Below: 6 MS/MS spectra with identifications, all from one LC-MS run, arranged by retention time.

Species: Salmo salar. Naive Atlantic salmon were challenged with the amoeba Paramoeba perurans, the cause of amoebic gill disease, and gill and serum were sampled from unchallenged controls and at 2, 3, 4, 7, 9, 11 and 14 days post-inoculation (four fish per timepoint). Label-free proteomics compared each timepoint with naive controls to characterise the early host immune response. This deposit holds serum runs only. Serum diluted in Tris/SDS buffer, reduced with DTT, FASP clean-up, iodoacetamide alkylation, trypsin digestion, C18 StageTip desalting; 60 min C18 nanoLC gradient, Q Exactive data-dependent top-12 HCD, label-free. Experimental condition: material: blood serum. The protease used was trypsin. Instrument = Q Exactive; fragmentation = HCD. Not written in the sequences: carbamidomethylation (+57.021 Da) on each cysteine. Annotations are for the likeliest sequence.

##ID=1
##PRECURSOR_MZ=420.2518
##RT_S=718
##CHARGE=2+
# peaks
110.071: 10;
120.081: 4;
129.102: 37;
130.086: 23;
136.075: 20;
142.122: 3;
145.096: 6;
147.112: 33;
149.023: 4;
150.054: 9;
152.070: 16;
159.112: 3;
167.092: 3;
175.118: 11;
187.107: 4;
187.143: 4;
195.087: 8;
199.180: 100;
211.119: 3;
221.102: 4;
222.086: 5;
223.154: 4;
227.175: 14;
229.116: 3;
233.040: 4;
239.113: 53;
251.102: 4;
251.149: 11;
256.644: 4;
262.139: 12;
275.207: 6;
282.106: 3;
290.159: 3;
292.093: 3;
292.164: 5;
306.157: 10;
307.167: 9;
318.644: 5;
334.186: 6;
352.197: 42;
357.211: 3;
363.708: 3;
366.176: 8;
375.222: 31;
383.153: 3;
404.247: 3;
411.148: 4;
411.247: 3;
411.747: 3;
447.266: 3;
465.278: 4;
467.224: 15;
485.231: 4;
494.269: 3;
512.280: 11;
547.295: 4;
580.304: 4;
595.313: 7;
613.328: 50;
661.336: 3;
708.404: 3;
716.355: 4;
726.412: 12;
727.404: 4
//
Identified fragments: 147.112 [y(1) +K], 262.139 [y(2) +D], 375.222 [y(3) +L], 512.280 [y(4) +H], 256.644 [y(4)++], 613.328 [y(5) +T], 307.167 [y(5)++], 726.412 [y(6) +I], 363.708 [y(6)++], 227.175 [b(2) +LI], 465.278 [b(4) +TH], 129.102 [y(1)-H2O], 130.086 [y(1)-NH3], 357.211 [y(3)-H2O], 494.269 [y(4)-H2O], 595.313 [y(5)-H2O], 708.404 [y(6)-H2O], 447.266 [b(4)-H2O], 199.180 [a(2)], 411.247 [parent-H2O++], 211.119 [int(TH-CO)], 221.102 [int(TH-H2O)], 223.154 [int(HL-CO)], 229.116 [int(LD)], 239.113 [int(TH)], 251.149 [int(HL)], 334.186 [int(ITH-H2O)], 352.197 [int(ITH)], 366.176 [int(HLD)], 467.224 [int(THLD)], 110.071 [imm. H], 411.747 [parent-H2O++ M+1]
Top candidate: LITHLDK
Confidence: 99%
Competing matches: none found
Chemical formula: C38H66N10O11; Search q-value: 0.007

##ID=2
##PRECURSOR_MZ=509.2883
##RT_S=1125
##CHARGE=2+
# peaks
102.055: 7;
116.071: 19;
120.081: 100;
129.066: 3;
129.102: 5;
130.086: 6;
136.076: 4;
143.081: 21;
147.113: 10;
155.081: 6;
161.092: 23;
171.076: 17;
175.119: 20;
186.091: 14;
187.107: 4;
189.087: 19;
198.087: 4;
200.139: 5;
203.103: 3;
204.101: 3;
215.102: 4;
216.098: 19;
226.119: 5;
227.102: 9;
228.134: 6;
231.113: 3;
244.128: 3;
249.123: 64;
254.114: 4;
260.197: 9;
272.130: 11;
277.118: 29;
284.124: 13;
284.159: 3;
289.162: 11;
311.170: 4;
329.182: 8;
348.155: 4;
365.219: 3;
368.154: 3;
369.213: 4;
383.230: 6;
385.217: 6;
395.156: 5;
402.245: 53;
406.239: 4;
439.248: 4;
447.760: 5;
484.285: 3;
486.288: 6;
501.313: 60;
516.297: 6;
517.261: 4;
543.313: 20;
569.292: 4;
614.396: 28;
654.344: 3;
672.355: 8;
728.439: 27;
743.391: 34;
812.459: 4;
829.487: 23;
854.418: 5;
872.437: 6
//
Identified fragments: 175.119 [y(1) +R], 289.162 [y(2) +N], 402.245 [y(3) +L], 501.313 [y(4) +V], 614.396 [y(5) +L], 728.439 [y(6) +N], 829.487 [y(7) +T], 189.087 [b(2) +ST], 517.261 [b(5) +TNL], 385.217 [y(3)-NH3], 484.285 [y(4)-NH3], 812.459 [y(7)-NH3], 406.239 [y(7)-H2O++], 171.076 [b(2)-H2O], 161.092 [a(2)], 311.170 [int(TNL-H2O)], 329.182 [int(TNL)]
Top candidate: STTNLVLNR
Confidence: 99%
Competing matches: none found
Chemical formula: C42H76N14O15; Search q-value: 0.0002
Likely co-fragmented peptide: FEAEGPEIK (2+), giving 147.113 [y(1)], 260.197 [y(2)], 277.118 [b(2)], 348.155 [b(3)], 486.288 [y(4)], 543.313 [y(5)], 672.355 [y(6)], 743.391 [y(7)], 872.437 [y(8)]

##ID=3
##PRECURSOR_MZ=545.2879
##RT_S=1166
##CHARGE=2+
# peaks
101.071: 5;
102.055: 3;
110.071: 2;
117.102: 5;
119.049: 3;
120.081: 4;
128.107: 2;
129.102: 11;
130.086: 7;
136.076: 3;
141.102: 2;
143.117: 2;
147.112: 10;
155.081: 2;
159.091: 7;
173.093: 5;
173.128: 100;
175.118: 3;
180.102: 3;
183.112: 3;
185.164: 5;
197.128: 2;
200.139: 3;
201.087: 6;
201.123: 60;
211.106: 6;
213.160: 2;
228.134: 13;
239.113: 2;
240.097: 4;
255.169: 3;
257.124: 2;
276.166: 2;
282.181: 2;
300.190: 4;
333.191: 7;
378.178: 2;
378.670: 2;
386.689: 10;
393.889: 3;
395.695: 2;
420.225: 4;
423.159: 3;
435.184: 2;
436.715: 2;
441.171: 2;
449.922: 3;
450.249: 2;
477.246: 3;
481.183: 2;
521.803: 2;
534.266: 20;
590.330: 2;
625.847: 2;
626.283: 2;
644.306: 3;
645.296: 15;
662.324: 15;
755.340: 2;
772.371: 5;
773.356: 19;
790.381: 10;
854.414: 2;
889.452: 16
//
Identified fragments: 147.112 [y(1) +K], 333.191 [y(2) +W], 420.225 [y(3) +S], 477.246 [y(4) +G], 534.266 [y(5) +G], 662.324 [y(6) +Q], 790.381 [y(7) +Q], 395.695 [y(7)++], 889.452 [y(8) +V], 201.123 [b(2) +SL], 300.190 [b(3) +V], 129.102 [y(1)-H2O], 130.086 [y(1)-NH3], 645.296 [y(6)-NH3], 772.371 [y(7)-H2O], 773.356 [y(7)-NH3], 386.689 [y(7)-H2O++], 436.715 [y(8)-NH3++], 183.112 [b(2)-H2O], 282.181 [b(3)-H2O], 173.128 [a(2)], 185.164 [int(LV-CO)], 200.139 [int(VQ-CO)], 213.160 [int(LV)], 228.134 [int(VQ)], 257.124 [int(QQ)], 101.071 [imm. Q], 159.091 [imm. W]
Top candidate: SLVQQGGSWK
Confidence: 99%
Competing matches: none found
Chemical formula: C48H76N14O15; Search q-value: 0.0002

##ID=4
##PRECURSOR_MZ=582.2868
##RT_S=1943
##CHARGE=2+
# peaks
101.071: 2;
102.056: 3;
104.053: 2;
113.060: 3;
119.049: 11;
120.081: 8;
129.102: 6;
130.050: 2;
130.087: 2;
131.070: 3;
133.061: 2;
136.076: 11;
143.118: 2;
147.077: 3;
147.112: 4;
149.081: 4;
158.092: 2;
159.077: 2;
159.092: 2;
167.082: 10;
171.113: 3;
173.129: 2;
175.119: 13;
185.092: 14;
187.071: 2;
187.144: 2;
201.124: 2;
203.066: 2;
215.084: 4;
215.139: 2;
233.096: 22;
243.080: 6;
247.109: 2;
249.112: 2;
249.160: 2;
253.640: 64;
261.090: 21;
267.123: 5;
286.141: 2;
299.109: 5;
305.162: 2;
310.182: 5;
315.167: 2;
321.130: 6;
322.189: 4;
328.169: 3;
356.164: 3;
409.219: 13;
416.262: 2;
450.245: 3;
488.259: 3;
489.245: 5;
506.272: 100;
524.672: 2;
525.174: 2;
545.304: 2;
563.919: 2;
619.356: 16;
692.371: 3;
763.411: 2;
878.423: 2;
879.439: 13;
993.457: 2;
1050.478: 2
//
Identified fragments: 175.119 [y(1) +R], 416.262 [y(3) +QL], 545.304 [y(4) +E], 692.371 [y(5) +F], 763.411 [y(6) +A], 993.457 [y(8) +DD], 1050.478 [y(9) +G], 171.113 [b(2) +LG], 286.141 [b(3) +D], 158.092 [y(1)-NH3], 143.118 [a(2)], 101.071 [imm. Q], 102.056 [imm. E], 120.081 [imm. F]
Top candidate: LGDDAFEQLR
Confidence: 90%
Competing matches: none found
Chemical formula: C50H78N14O18; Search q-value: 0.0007

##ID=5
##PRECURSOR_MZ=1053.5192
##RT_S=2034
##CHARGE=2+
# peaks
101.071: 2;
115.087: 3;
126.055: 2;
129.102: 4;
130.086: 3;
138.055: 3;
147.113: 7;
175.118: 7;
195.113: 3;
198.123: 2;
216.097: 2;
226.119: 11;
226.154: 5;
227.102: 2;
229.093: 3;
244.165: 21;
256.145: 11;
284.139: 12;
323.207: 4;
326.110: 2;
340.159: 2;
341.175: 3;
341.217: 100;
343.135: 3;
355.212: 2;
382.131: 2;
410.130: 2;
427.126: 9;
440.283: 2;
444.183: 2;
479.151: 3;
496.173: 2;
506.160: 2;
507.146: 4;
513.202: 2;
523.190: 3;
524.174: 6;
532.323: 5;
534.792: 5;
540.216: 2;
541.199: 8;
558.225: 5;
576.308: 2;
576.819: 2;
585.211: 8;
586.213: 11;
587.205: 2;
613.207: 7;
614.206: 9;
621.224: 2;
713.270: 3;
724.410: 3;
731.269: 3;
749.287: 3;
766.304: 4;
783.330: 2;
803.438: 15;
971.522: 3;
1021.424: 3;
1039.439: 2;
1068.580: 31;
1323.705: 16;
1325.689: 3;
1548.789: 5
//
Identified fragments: 175.118 [y(1) +R], 532.323 [y(4) +PFL], 803.438 [y(7) +PSS], 971.522 [y(9) +PA], 1068.580 [y(10) +P], 534.792 [y(10)++], 1323.705 [y(13) +PGT], 216.097 [b(2) +TN], 444.183 [b(5) +GGN], 558.225 [b(6) +N], 783.330 [b(8) +PQ], 576.308 [y(11)-H2O++], 540.216 [b(6)-H2O], 541.199 [b(6)-NH3], 766.304 [b(8)-NH3], 1021.424 [b(11)-NH3], 229.093 [int(NGG)], 340.159 [int(NPQ)], 343.135 [int(NGGN)], 101.071 [imm. Q]
Top candidate: TNGGNNPQPGTPPAPSSPFLR
Confidence: 90%
Competing matches: none found
Chemical formula: C91H140N28O30; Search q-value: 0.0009

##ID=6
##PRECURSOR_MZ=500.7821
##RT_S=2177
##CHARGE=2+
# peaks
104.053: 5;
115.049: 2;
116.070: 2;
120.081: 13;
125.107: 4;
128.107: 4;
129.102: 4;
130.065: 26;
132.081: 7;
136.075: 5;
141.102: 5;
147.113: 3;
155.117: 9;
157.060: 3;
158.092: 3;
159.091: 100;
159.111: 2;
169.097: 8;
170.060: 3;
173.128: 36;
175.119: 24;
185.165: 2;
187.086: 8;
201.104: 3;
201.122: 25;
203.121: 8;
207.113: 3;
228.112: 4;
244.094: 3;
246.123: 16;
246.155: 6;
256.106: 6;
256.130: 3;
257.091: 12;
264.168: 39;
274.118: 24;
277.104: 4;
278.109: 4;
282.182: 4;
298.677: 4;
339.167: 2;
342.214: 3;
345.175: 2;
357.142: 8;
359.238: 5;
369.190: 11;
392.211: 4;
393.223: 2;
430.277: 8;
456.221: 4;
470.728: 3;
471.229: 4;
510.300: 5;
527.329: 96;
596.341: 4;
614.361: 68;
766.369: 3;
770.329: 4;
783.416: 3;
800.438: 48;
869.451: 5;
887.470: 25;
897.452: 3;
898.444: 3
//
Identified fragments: 175.119 [y(1) +R], 246.155 [y(2) +A], 359.238 [y(3) +L], 430.277 [y(4) +A], 527.329 [y(5) +P], 264.168 [y(5)++], 614.361 [y(6) +S], 800.438 [y(7) +W], 887.470 [y(8) +S], 201.122 [b(2) +LS], 158.092 [y(1)-NH3], 342.214 [y(3)-NH3], 510.300 [y(5)-NH3], 298.677 [y(6)-H2O++], 783.416 [y(7)-NH3], 392.211 [y(7)-NH3++], 369.190 [b(3)-H2O], 456.221 [b(4)-H2O], 173.128 [a(2)], 141.102 [int(PA-CO)], 169.097 [int(PA)], 246.123 [int(SW-CO)], 256.106 [int(SW-H2O)], 256.130 [int(SPA)], 274.118 [int(SW)], 282.182 [int(PAL)], 159.091 [imm. W]
Top candidate: LSWSPALAR
Confidence: 99%
Competing matches: none found
Chemical formula: C46H73N13O12; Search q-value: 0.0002